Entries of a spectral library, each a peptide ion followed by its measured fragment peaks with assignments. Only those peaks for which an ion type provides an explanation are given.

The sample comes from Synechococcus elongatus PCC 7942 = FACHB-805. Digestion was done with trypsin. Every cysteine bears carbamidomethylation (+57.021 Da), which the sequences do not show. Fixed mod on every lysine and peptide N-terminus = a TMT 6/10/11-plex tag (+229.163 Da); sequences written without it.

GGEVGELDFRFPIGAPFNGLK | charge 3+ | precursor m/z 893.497
(120.081, 0.37) <immonium F>, (230.171, 1.00) <intact tag>, (339.203, 0.05) <PIGA internal>, (376.276, 0.54) <y1+>, (445.260, 0.06) <a3+>, (473.256, 0.23) <b3+>,
(489.359, 0.05) <y2+>, (546.382, 0.10) <y3+>, (572.325, 0.11) <b4+>, (645.339, 0.07) <b10++>, (660.425, 0.08) <y4+>, (730.392, 0.06) <a6+>,
(758.388, 0.19) <b6+>, (846.993, 0.44) <y13++>, (871.473, 0.10) <b7+>, (904.546, 0.23) <y6+>, (986.500, 0.46) <b8+>, (1032.605, 0.08) <y8+>,
(1242.742, 0.07) <y10+>, (1272.641, 0.05) <b10-NH3+>
Estimated probability: 0.99

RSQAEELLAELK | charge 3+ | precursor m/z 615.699
(157.134, 0.05) <LA-CO internal>, (173.092, 0.03) <AE-CO internal>, (185.129, 0.04) <LA internal>, (201.087, 0.07) <AE internal>, (230.170, 0.50) <intact tag>, (376.276, 0.49) <y1+>,
(401.225, 0.23) <b5++>, (465.746, 1.00) <b6++>, (489.360, 0.42) <y2+>, (522.288, 0.53) <b7++>, (578.830, 0.27) <b8++>, (584.335, 0.04) <b3-NH3+>,
(600.391, 0.07) <y3-H2O+>, (618.403, 0.33) <y3+>, (655.373, 0.06) <b4-NH3+>, (678.870, 0.10) <b10++>, (689.440, 0.64) <y4+>, (773.445, 0.03) <a5+>,
(784.418, 0.05) <b5-NH3+>, (801.441, 0.09) <b5+>, (802.524, 0.19) <y5+>, (902.489, 0.12) <a6+>, (913.461, 0.10) <b6-NH3+>, (915.610, 0.06) <y6+>,
(930.485, 0.35) <b6+>, (1015.575, 0.11) <a7+>, (1026.542, 0.04) <b7-NH3+>, (1043.570, 0.22) <b7+>, (1128.656, 0.04) <a8+>, (1156.652, 0.06) <b8+>,
(1227.688, 0.04) <b9+>, (1356.736, 0.03) <b10+>
Estimated probability: 0.99

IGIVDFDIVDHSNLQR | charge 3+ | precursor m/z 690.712
(110.072, 0.47) <immonium H>, (112.087, 0.03) <immonium R-NH3>, (120.081, 0.70) <immonium F>, (143.118, 0.03) <GI-CO internal>, (158.092, 0.05) <y1-NH3+>, (171.113, 0.04) <GI internal>,
(175.119, 0.27) <y1+>, (201.124, 0.06) <DI-CO internal>, (202.082, 0.05) <SN internal>, (215.103, 0.11) <VD internal>, (225.098, 0.12) <HS internal>, (229.118, 0.03) <DI internal>,
(230.170, 0.31) <intact tag>, (235.108, 0.15) <DF-CO internal>, (253.093, 0.15) <DH internal>, (263.103, 0.20) <DF internal>, (286.151, 0.08) <y2-NH3+>, (303.178, 0.08) <y2+>,
(315.166, 0.03) <SNL internal>, (315.260, 0.12) <a1+>, (340.125, 0.03) <DHS internal>, (343.254, 0.19) <b1+>, (352.162, 0.04) <VDH internal>, (368.696, 0.08) <y6-H2O++>,
(377.702, 0.14) <y6++>, (378.130, 0.13) <DFD internal>, (400.276, 0.31) <b2+>, (416.262, 0.08) <y3+>, (435.215, 0.07) <y7++>, (454.169, 0.04) <DHSN internal>,
(477.199, 0.05) <VDFD internal>, (485.365, 0.16) <a3+>, (513.280, 0.04) <y4-NH3+>, (513.360, 0.66) <b3+>, (530.305, 0.13) <y4+>, (584.434, 0.04) <a4+>,
(599.328, 0.03) <y5-H2O+>, (612.429, 0.37) <b4+>, (617.337, 0.56) <y5+>, (727.456, 0.92) <b5+>, (736.384, 0.04) <y6-H2O+>, (737.368, 0.06) <y6-NH3+>,
(754.396, 0.70) <y6+>, (846.529, 0.03) <a6+>, (851.411, 0.04) <y7-H2O+>, (852.395, 0.06) <y7-NH3+>, (869.423, 0.43) <y7+>, (874.526, 0.06) <b6+>,
(951.470, 0.03) <y8-NH3+>, (968.492, 0.29) <y8+>, (989.551, 1.00) <b7+>, (1081.575, 0.08) <y9+>, (1102.636, 0.10) <b8+>, (1196.604, 0.06) <y10+>,
(1316.734, 0.06) <b10+>, (1458.695, 0.03) <y12+>
Estimated probability: 0.99

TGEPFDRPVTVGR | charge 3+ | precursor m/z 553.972
(112.087, 0.18) <immonium R-NH3>, (158.093, 0.16) <y1-NH3+>, (175.119, 0.35) <y1+>, (215.114, 0.10) <y2-NH3+>, (230.170, 1.00) <intact tag>, (298.176, 0.05) <PVT internal>,
(303.223, 0.05) <a1+>, (314.692, 0.05) <y6++>, (331.219, 0.05) <b1+>, (360.155, 0.07) <PFD internal>, (388.239, 0.08) <b2+>, (392.743, 0.41) <y7++>,
(432.257, 0.14) <y4+>, (489.287, 0.17) <a3+>, (516.770, 0.14) <b7++>, (517.283, 0.69) <b3+>, (531.325, 0.09) <y5+>, (563.805, 0.07) <y10-NH3++>,
(572.317, 0.44) <y10++>, (614.335, 0.06) <b4+>, (628.378, 0.58) <y6+>, (656.348, 0.06) <b10-H2O++>, (665.353, 0.16) <b10++>, (767.452, 0.08) <y7-NH3+>,
(876.429, 0.16) <b6+>, (882.480, 0.10) <y8-NH3+>, (1126.600, 0.12) <y10-NH3+>
Estimated probability: 0.99

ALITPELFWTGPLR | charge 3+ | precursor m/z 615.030
(120.081, 1.00) <immonium F>, (155.082, 0.10) <GP internal>, (158.093, 0.11) <y1-NH3+>, (159.092, 0.61) <immonium W>, (175.119, 0.46) <y1+>, (199.108, 0.22) <TP internal>,
(227.103, 0.42) <PE internal>, (230.170, 0.78) <intact tag>, (273.213, 0.08) <a1+>, (301.208, 0.32) <b1+>, (368.229, 0.13) <y3-NH3+>, (385.256, 0.12) <y3+>,
(386.297, 0.11) <a2+>, (414.292, 0.75) <b2+>, (425.251, 0.15) <y4-NH3+>, (442.277, 0.49) <y4+>, (499.381, 0.09) <a3+>, (527.376, 0.73) <b3+>,
(543.325, 0.68) <y5+>, (610.413, 0.26) <b4-H2O+>, (628.424, 0.90) <b4+>, (729.404, 0.56) <y6+>, (826.523, 0.16) <a6+>, (854.519, 0.68) <b6+>,
(876.473, 0.43) <y7+>, (967.602, 0.20) <b7+>, (989.558, 0.15) <y8+>, (1118.601, 0.09) <y9+>
Estimated probability: 0.99

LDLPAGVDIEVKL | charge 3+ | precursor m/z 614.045
(157.097, 0.11) <GV internal>, (169.097, 0.06) <PA internal>, (201.124, 0.36) <DL-CO internal>, (215.103, 0.05) <VD internal>, (215.139, 0.05) <IE-CO internal>, (226.119, 0.07) <PAG internal>,
(229.119, 0.11) <DL internal>, (230.170, 0.94) <intact tag>, (243.134, 0.08) <IE internal>, (272.124, 0.13) <GVD internal>, (343.254, 0.09) <b1+>, (440.214, 0.11) <PAGVD internal>,
(457.334, 0.11) <VK internal>, (458.281, 0.66) <b2+>, (489.360, 0.59) <y2+>, (514.319, 0.05) <y7-NH3++>, (543.371, 0.10) <a3+>, (571.366, 1.00) <b3+>,
(586.376, 0.19) <EVK internal>, (588.428, 0.51) <y3+>, (668.417, 0.09) <b4+>, (699.460, 0.09) <y4-H2O+>, (711.461, 0.08) <a5+>, (717.471, 0.46) <y4+>,
(739.455, 0.34) <b5+>, (796.477, 0.80) <b6+>, (830.556, 0.11) <y5+>, (867.552, 0.05) <a7+>, (895.544, 0.10) <b7+>, (927.572, 0.43) <y6-H2O+>,
(945.582, 0.14) <y6+>, (1010.572, 0.60) <b8+>
Estimated probability: 0.99